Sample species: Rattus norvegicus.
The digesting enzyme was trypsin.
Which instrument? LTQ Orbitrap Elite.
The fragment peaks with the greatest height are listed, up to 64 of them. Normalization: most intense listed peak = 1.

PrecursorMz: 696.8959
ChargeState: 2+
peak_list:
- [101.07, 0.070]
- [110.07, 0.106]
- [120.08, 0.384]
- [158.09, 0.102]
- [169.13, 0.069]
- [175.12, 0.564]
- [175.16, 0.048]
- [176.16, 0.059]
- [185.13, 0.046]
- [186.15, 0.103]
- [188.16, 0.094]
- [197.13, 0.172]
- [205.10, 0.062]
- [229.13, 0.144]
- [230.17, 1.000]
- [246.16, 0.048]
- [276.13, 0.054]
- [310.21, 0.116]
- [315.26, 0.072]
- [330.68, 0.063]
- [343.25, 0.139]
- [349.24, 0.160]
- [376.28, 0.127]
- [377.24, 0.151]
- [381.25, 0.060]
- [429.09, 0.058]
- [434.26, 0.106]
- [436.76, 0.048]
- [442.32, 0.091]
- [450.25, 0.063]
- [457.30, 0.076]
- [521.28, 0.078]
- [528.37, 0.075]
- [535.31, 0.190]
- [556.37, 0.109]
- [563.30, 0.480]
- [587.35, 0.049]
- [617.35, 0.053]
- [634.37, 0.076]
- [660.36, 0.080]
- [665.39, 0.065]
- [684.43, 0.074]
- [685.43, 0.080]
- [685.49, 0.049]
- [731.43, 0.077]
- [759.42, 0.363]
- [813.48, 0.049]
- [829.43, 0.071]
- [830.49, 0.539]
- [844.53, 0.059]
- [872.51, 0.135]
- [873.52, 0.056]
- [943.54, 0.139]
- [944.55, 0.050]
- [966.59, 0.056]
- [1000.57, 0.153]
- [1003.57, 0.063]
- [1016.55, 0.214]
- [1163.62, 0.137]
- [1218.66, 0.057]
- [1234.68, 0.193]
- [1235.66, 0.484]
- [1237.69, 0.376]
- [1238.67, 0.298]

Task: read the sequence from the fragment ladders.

The neutral mass of the precursor (m/z 696.8959, 2+) is 1391.777 Da.

y ions: C-terminus first, starting mass water plus a proton (19.018):
y1 175.12: +156.10 = R
y2 246.16: +71.04 = A
y4 450.25: +204.09 = possibly F + G (order not shown)
y5 521.28: +71.03 = A
y6 634.37: +113.09 = L/I
y8 830.49: +196.12 = possibly P + V (order not shown)
y 1016.55: +186.06 = possibly W, or A + D, or E + G (order not shown)
End of the y ladder to MH+: 376.23 = F with the terminal +229.16

b series, N-terminal end first, starting from the mass of a proton (1.007):
b1 377.24: +376.23 = F with the terminal +229.16
b2 434.26: +57.02 = G
b3 563.30: +129.04 = E
b4 660.36: +97.06 = P
b5 759.42: +99.06 = V
b6 872.51: +113.09 = L/I
b7 943.54: +71.03 = A
b8 1000.57: +57.03 = G
b10 1218.66: +218.09 = possibly A + F, or A + M(+15.99), or M + S (order not shown)
From the last b ion up to MH+ less water: 156.11 = R

Joining the ladders at b 1000.57 and y 246.16: 147.06 = F

The peptide assignment is [TMT6plex]-FGEPVLAGFAR, for which the calculated mass is 1391.776 Da. Caveat: nothing in these steps tells L from I.

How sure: 0.99
Fragment ions: 120.08 -> immonium F, 158.09 -> y(1)-17, 169.13 -> internal PV-28, 175.12 -> y(1), 185.13 -> internal LA, 197.13 -> internal PV, 205.10 -> internal GF, 229.13 -> y(2)-17, 230.17 -> whole tag, 246.16 -> y(2), 276.13 -> internal AGF, 310.21 -> internal PVL, 349.24 -> a(1), 377.24 -> b(1), 381.25 -> internal PVLA, 434.26 -> b(2), 450.25 -> y(4), 521.28 -> y(5), 535.31 -> a(3), 563.30 -> b(3), 617.35 -> y(6)-17, 634.37 -> y(6), 660.36 -> b(4), 731.43 -> a(5), 759.42 -> b(5), 830.49 -> y(8), 872.51 -> b(6), 943.54 -> b(7), 1000.57 -> b(8), 1016.55 -> y(10), 1218.66 -> b(10)